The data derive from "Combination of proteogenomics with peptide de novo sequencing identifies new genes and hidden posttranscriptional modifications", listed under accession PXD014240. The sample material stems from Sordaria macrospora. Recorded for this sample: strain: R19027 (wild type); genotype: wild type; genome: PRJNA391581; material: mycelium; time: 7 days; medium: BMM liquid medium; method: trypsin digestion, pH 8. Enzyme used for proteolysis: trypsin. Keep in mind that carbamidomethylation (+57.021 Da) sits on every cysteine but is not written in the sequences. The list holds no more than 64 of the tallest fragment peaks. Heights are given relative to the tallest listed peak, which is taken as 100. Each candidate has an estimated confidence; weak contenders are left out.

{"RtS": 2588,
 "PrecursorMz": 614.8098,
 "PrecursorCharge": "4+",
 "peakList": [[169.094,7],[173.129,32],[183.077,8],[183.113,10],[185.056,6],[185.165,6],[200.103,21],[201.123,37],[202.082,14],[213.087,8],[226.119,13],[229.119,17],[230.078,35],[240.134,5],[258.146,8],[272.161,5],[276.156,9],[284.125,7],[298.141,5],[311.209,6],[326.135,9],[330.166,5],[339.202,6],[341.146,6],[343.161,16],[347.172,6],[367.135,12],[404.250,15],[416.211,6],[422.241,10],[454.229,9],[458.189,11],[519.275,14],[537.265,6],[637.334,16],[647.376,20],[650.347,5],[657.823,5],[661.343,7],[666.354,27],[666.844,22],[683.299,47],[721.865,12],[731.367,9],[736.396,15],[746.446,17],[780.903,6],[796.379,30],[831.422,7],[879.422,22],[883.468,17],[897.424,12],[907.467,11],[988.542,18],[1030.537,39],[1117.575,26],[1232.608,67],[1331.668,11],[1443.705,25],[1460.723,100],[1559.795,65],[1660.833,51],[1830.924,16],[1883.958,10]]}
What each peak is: internal TV-CO 173.129, internal TV-H2O 183.113, internal TV 201.123, a2 202.082, internal DP 213.087, internal PAG 226.119, internal DI 229.119, b2 230.078, y2-H2O 258.146, internal GLT 272.161, y2 276.156, internal DPA 284.125, b3-NH3 326.135, internal TVE 330.166, internal PAGL 339.202, internal DPAG 341.146, b3 343.161, y3 404.250, b4 458.189, y4 519.275, y5 647.376, y11-NH3^2 657.823, y11^2 666.354, b7 683.299, y12-H2O^2 721.865, y6 746.446, b8 796.379, b9-H2O 879.422, b9 897.424, y16-NH3^2 907.467, y8 988.542, y9 1117.575, y10 1232.608, y11 1331.668, y12-NH3 1443.705, y12 1460.723, y13 1559.795, y14 1660.833, y16 1830.924, y17-H2O 1883.958
Top candidate: NDIDPAGLTVEVDENQVKDKEK
Conf.: 0.99
Error: +0.9 ppm | Intensity explained: 77% | Backbone bonds with an ion: 17 of 21 | Species: Sordaria macrospora | Precursor neutral mass: 2455.210 Da
Likely also present: AQFFVGQAAYK, 2+, precursor 615.32. Ions: b2 200.103, b3 347.172, y6 637.334, y7 736.396, y8 883.468, y9 1030.537